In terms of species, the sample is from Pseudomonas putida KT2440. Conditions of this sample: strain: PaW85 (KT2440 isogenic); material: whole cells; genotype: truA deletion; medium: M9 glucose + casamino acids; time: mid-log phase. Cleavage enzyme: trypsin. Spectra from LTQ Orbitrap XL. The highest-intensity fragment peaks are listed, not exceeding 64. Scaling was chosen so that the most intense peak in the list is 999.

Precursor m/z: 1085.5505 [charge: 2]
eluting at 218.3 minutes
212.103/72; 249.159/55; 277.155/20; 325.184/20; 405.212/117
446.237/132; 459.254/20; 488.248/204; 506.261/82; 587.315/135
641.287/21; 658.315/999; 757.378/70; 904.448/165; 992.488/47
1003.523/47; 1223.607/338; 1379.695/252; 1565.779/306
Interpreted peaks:
mz,ion
446.237,y5
658.315,y7
757.378,y8
904.448,y9
1003.523,y10
1223.607,y12
1379.695,y14
1565.779,y15
277.155,b2
405.212,b3
506.261,b4
641.287,y7-NH3
488.248,b4-H2O
587.315,b5-H2O
249.159,a2
Assignment: YIQTVWGVGYVFVPDGNAGK
How sure: very high, 99%
Mods: none
Calculated mass: 2169.0895 Da
Precursor mass error: -1.4 ppm
Bonds covered: 11 of 19
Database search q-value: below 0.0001
Protein: DNA-binding dual transcriptional regulator OmpR (ompR, Q88R87)
Position in protein: 227-246
Taxon: Pseudomonas putida
Precursor neutral mass: 2169.086 Da
Order taken from the database: Y1-I2, G7-V8, G9-Y10, P14-D15, G16-K20